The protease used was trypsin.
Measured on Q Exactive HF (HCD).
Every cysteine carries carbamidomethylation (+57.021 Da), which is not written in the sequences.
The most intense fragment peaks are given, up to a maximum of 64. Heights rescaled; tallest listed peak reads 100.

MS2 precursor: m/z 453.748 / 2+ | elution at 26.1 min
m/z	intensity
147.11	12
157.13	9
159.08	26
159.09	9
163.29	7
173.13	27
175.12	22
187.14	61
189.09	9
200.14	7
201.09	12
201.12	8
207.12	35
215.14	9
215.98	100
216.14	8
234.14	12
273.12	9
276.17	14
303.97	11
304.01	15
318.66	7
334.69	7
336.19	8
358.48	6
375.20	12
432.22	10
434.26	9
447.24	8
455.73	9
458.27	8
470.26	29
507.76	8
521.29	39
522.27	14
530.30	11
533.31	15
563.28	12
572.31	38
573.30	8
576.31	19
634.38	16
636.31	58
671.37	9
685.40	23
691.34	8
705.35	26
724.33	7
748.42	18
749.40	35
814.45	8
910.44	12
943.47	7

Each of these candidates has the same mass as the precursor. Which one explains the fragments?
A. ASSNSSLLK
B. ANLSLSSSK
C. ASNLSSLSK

Option C.

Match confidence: 0.99
What each peak is:
ion	m/z
y1	147.11
b2	159.08
y2-H2O	216.14
y2	234.14
y4	434.26
y5	521.29
y6	634.38
y7	748.42